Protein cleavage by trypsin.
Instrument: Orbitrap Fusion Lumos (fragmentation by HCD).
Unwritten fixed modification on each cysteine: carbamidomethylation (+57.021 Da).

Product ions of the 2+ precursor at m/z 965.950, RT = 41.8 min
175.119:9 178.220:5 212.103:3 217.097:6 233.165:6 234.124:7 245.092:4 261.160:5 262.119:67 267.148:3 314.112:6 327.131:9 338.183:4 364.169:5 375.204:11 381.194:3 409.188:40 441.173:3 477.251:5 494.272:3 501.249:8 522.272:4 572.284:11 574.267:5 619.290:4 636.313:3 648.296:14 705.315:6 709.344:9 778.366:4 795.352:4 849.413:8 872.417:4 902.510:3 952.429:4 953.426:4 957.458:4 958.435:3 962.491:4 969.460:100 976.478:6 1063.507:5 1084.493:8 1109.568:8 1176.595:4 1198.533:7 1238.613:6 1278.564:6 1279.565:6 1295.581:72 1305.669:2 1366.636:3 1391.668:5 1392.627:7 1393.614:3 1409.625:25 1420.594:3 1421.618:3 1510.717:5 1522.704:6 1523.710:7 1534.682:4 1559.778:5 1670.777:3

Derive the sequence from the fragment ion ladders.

Precursor m/z 965.950, charge 2+, neutral mass 1929.885 Da.

y ions, from the C-terminus, starting at water plus a proton (19.018):
y1 175.119: +156.101 = R
y2 338.183: +163.064 = Y
y3 501.249: +163.066 = Y
y4 572.284: +71.035 = A
y5 709.344: +137.060 = H
y7 969.460: +260.116 = a gap, perhaps L/I + M(+15.99), or P + Y
y8 1084.493: +115.033 = D
y9 1198.533: +114.040 = N
y10 1295.581: +97.048 = P
y11 1409.625: +114.044 = N
y12 1522.704: +113.079 = L/I
MH+ exceeds the last y ion by 408.19, corresponding to a stretch that the mass alone does not identify

b ions, from the N-terminus, starting at a proton (1.007):
b2 262.119: +261.112 = a gap, perhaps F + N
b3 409.188: +147.069 = F
b4 522.272: +113.084 = L/I
b5 636.313: +114.041 = N

The steps fix [261.112 Da]FLNPND[260.116 Da]HAYYR, where a mass stands for residues that they leave open. L is written for L/I.

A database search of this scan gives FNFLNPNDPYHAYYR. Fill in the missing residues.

Gap 261.112 -> FN (261.111)
Gap 260.116 -> PY (260.116)
Its calculated mass is 1929.880 Da, and the precursor gives 1929.885.

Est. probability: 0.99
What each peak is: y1 at 175.119; int NP at 212.103; int FL-28 at 233.165; a2 at 234.124; b2-17 at 245.092; int FL at 261.160; b2 at 262.119; int PND at 327.131; y2 at 338.183; int NFL at 375.204; a3 at 381.194; b3 at 409.188; int NPND at 441.173; y3 at 501.249; b4 at 522.272; y4 at 572.284; b5-17 at 619.290; b5 at 636.313; y10^2+ at 648.296; y11^2+ at 705.315; y5 at 709.344; int PYHAYY at 795.352; y7-17 at 952.429; y7 at 969.460; y8 at 1084.493; y9 at 1198.533; y10-17 at 1278.564; y10-17 iso1 at 1279.565; y10 at 1295.581; y11 at 1409.625; y12 at 1522.704; y12 iso1 at 1523.710